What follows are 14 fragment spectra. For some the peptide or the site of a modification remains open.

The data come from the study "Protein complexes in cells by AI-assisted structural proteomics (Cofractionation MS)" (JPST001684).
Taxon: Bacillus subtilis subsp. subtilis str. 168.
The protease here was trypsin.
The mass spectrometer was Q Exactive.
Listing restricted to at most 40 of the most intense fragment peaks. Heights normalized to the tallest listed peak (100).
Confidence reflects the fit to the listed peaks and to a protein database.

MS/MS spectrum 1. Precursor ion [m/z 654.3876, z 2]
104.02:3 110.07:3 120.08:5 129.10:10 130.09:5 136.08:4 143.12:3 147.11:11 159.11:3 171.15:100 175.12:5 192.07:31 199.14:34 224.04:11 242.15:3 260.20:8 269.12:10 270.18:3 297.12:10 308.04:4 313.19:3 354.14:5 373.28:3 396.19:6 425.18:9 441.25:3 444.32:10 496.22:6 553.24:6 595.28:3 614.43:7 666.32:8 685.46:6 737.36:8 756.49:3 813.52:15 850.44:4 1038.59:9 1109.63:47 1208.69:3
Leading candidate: VVAN[Ammonia-loss]GAGAAGIAIIK
Certainty: more likely than not, 65%
Annotated peaks: y1-18 (129.10), y1-17 (130.09), y1 (147.11), a2 (171.15), b2 (199.14), internal AGI (242.15), y2 (260.20), b3 (270.18), internal AN[Ammonia-loss]GA (297.12), internal AAGI (313.19), y3 (373.28), y4 (444.32), y6 (614.43), y7 (685.46), y8 (756.49), y9 (813.52), y12 (1038.59), y13 (1109.63), y14 (1208.69)

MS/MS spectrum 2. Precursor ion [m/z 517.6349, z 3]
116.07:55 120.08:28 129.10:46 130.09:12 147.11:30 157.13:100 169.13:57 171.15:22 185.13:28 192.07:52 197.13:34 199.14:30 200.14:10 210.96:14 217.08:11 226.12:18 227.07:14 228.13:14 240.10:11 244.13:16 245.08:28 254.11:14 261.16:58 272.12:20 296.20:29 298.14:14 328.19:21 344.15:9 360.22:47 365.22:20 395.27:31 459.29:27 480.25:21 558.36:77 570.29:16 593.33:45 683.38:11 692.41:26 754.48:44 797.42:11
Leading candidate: ALE[Methyl]QNLNPVVVVNK
Certainty: highly likely, 85%
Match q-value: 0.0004 | Protein: Large ribosomal subunit assembly factor BipA (bipA, O07631)
Annotated peaks: y1-18 (129.10), y1-17 (130.09), y1 (147.11), a2 (157.13), internal PV-28 (169.13), internal VV-28 (171.15), b2 (185.13), internal PV (197.13), internal VV (199.14), internal NL-28 (200.14), internal NL (228.13), y2-17 (244.13), internal E[Methyl]Q-18 (254.11), y2 (261.16), internal E[Methyl]Q (272.12), internal PVV (296.20), b3 (328.19), y3 (360.22), internal PVVV (395.27), y4 (459.29), y5 (558.36), b5 (570.29), b6 (683.38), y7 (754.48), b7 (797.42)

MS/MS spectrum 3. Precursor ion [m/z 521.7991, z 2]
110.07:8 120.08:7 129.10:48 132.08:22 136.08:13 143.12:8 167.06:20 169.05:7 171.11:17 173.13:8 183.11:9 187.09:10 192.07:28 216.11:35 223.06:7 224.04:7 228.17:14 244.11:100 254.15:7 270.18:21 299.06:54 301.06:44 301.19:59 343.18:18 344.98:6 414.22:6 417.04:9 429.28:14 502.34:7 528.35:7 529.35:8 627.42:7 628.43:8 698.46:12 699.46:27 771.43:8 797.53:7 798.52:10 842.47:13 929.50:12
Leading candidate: ISAGPDLISR[Methyl]
Certainty: less likely, 25%
Alternatives: ISAGPD[Methyl]LISR (less likely, 10%)
Annotated peaks (first sequence): a2 (173.13), b2-18 (183.11), b3-18 (254.15), y4 (502.34), y7 (771.43), y8 (842.47), y9 (929.50)

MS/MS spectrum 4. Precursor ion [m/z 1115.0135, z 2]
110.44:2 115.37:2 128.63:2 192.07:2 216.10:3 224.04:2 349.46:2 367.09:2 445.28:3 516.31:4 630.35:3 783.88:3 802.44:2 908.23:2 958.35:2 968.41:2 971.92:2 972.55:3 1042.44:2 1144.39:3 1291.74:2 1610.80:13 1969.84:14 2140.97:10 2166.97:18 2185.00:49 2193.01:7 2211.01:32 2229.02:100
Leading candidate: SGETEDSTIADIAVATNAGQIK with a calcium ion in place of two protons (+37.947 Da) (unlocalised)
Certainty: about even, 40%
Annotated peaks: y4 (445.28), y5 (516.31), y6 (630.35), y8 (802.44), y10 (972.55), b11 (1144.39), y16 (1610.80), b20 (1969.84), prec (2229.02)

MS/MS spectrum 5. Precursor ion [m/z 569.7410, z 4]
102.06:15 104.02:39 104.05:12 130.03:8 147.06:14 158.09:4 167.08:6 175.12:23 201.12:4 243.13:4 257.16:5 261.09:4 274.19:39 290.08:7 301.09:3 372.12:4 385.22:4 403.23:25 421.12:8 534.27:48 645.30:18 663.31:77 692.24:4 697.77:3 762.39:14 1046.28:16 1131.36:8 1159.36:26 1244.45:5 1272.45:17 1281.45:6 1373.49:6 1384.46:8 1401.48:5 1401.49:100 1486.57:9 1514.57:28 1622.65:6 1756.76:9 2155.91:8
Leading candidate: C[Propionamide]DMVDDEELLELVEMEVR plus a calcium ion in place of two protons (+37.947 Da), site not determined
Certainty: about even, 40%
Annotated peaks: imm(E) (102.06), imm(M) (104.05), a1 (147.06), y1-17 (158.09), y1 (175.12), internal EL (243.13), y2-17 (257.16), internal EM (261.09), y2 (274.19), b2 (290.08), y3-18 (385.22), y3 (403.23), b3 (421.12), y4 (534.27), y5-18 (645.30), y5 (663.31), y6 (762.39), b8 (1046.28), a9 (1131.36), b9 (1159.36), a10 (1244.45), b10 (1272.45), a11 (1373.49), b11 (1401.49), a12 (1486.57), b12 (1514.57), y14 (1756.76)

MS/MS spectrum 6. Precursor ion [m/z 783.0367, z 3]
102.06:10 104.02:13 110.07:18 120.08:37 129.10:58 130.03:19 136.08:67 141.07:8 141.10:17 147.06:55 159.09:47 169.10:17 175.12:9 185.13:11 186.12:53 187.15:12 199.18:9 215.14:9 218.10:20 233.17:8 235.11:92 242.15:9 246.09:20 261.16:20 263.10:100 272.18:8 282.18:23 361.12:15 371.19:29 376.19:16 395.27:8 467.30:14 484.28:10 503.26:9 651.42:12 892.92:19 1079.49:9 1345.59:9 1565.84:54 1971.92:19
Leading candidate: DFLWGGALAAHQFEGGWNQGGK at M+1
Certainty: more likely than not, 70%
Alternatives: DFLWGGALAAHQ[Deamidated]FEGGWNQGGK (less likely, 10%)
Annotated peaks (first sequence): imm(E) (102.06), imm(H) (110.07), imm(F) (120.08), y1-18 (129.10), imm(W) (159.09), y2-18 (186.12), a2 (235.11), internal GAL (242.15), y3 (261.16), b2 (263.10), b3 (376.19), y5 (503.26), y18^2+ (892.92), y10 (1079.49)

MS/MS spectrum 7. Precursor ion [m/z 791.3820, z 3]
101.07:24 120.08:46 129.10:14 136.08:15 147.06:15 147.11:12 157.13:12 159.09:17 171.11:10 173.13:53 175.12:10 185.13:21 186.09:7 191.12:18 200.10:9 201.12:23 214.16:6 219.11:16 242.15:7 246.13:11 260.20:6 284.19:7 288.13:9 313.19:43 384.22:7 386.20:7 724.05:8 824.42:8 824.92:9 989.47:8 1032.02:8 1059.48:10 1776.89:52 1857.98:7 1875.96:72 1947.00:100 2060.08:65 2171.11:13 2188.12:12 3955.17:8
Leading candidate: ERLIELEGDEQALEDC[+71.0371]FYK at M+1
Certainty: about even, 45%
Annotated peaks: imm(Q) (101.07), imm(F) (120.08), y1-18 (129.10), imm(Y) (136.08), y1 (147.11), b3-18^2+ (191.12), y8 (1059.48)

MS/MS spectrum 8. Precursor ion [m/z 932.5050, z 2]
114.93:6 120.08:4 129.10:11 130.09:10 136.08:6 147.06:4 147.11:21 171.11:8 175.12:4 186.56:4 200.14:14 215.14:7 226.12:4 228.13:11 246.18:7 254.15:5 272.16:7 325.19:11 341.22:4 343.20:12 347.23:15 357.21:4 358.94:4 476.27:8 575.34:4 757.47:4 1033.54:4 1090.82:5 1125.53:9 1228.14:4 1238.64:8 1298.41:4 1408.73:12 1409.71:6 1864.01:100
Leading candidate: VATAIGLLGGDIGEVETVK with a sodium ion in place of a proton (+21.982 Da); the site is not settled
Certainty: highly likely, 90%
Protein: NAD-dependent malic enzyme 1 (mleA, P54572)
Annotated peaks: y1-18 (129.10), y1-17 (130.09), y1 (147.11), b2 (171.11), internal LGG (228.13), y2 (246.18), b3-18 (254.15), b3 (272.16), b4-18 (325.19), internal GLLG (341.22), b4 (343.20), y3 (347.23), internal ATAI (357.21), y4 (476.27), y5 (575.34), y12 (1238.64), y14 (1408.73), prec (1864.01)

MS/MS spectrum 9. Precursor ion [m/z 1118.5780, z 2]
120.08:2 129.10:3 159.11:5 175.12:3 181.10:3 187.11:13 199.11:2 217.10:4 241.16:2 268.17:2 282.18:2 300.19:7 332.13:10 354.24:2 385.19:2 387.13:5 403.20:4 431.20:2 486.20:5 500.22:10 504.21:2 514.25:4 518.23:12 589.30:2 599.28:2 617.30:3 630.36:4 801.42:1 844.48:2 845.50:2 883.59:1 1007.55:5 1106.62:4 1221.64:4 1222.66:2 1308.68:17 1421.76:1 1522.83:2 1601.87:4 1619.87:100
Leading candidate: SVICDVPTLSDVYTINEVLR
Certainty: highly likely, 90%
Protein: UDP-N-acetylglucosamine 1-carboxyvinyltransferase 1 (murAA, P70965)
Annotated peaks: a2 (159.11), y1 (175.12), internal PT-18 (181.10), b2 (187.11), internal PT (199.11), internal IC (217.10), b3-18 (282.18), b3 (300.19), internal ICD (332.13), b4-18 (385.19), b4 (403.20), internal VICD (431.20), b5-18 (500.22), internal PTLSD (514.25), b5 (518.23), a6 (589.30), b6-18 (599.28), b6 (617.30), y5 (630.36), y14-18^2+ (801.42), y7 (844.48), y8 (1007.55), y9 (1106.62), y10 (1221.64), y11 (1308.68), y12 (1421.76), y13 (1522.83), y14-18 (1601.87), y14 (1619.87)

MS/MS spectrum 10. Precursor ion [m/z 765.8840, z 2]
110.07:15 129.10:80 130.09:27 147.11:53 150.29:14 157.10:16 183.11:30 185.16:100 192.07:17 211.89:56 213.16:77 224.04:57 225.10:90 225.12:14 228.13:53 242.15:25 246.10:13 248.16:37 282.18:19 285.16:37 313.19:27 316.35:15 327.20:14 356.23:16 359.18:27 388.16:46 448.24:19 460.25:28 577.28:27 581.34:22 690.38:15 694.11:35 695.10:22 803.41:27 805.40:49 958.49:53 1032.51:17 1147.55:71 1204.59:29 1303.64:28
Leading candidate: unknown

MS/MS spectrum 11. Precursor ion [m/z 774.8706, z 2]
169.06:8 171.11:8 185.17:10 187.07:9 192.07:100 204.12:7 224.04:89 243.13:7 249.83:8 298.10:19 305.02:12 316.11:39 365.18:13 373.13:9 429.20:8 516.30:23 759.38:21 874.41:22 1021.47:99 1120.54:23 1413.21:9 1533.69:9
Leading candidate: EGELVFN[Deamidated]NEPIMR
Certainty: almost certain, 98%
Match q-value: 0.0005 | Protein: Nicotinate phosphoribosyltransferase (pncB, O32090)
Annotated peaks: b2-18 (169.06), b2 (187.07), internal EL (243.13), b3-18 (298.10), b3 (316.11), b4 (429.20), y4 (516.30), y6 (759.38), y7 (874.41), y8 (1021.47), y9 (1120.54)

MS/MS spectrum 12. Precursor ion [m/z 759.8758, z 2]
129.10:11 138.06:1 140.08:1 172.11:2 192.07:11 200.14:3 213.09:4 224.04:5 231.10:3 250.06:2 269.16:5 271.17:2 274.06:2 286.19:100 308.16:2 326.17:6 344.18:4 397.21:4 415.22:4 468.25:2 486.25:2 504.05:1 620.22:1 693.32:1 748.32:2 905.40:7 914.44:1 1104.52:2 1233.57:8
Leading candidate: ETLAAKPDEYDPR[Methyl]
Certainty: highly likely, 90%
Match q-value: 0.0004 | Protein: Probable fructose-bisphosphate aldolase (fbaA, P13243)
Annotated peaks: y1-17 (172.11), internal AK (200.14), b2-18 (213.09), b2 (231.10), y2-17 (269.16), y2 (286.19), b3-18 (326.17), b3 (344.18), b4-18 (397.21), b4 (415.22), b5-18 (468.25), b5 (486.25), internal PDEYD (620.22), y5 (693.32), y7 (905.40), y9 (1104.52), b11 (1233.57)

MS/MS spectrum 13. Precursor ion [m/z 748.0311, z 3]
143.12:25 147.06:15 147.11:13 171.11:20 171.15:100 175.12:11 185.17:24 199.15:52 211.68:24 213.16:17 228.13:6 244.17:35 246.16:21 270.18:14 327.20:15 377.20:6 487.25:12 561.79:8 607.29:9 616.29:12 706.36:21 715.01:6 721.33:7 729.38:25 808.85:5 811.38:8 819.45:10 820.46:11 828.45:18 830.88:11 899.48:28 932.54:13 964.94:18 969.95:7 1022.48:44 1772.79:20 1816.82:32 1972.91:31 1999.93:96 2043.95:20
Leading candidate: VVAGVGVPQITAIYDC[Propionamide]ATEAR plus a calcium ion in place of two protons (+37.947 Da), site not determined
Certainty: about even, 40%
Annotated peaks: internal VA-28 (143.12), internal VA (171.11), a2 (171.15), y1 (175.12), b2 (199.15), internal VAG (228.13), y2 (246.16), b3 (270.18), b4 (327.20), y20^3+ (715.01), y6 (721.33), y14^2+ (830.88), y19^2+ (1022.48), y16 (1816.82), y18 (1972.91), y19 (2043.95)

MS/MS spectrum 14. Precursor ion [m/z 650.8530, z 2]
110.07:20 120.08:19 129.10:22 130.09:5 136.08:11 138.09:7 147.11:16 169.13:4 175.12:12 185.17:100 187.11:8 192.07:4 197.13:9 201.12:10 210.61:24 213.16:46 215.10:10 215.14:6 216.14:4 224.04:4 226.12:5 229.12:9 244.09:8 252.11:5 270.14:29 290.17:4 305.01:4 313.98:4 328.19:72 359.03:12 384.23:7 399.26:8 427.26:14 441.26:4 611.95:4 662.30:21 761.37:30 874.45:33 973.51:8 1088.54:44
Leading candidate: VLDVIVNEEE[Methyl]K
Certainty: highly likely, 85%
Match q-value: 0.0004 | Protein: Transcription termination/antitermination protein NusA (nusA, P32727)
Annotated peaks: y1-18 (129.10), y1-17 (130.09), y1 (147.11), a2 (185.17), internal DV-28 (187.11), internal LD-28 (201.12), b2 (213.16), internal DV (215.10), internal LD (229.12), internal NE (244.09), y2 (290.17), b3 (328.19), a4 (399.26), b4 (427.26), y5 (662.30), y6 (761.37), y7 (874.45), y8 (973.51), y9 (1088.54)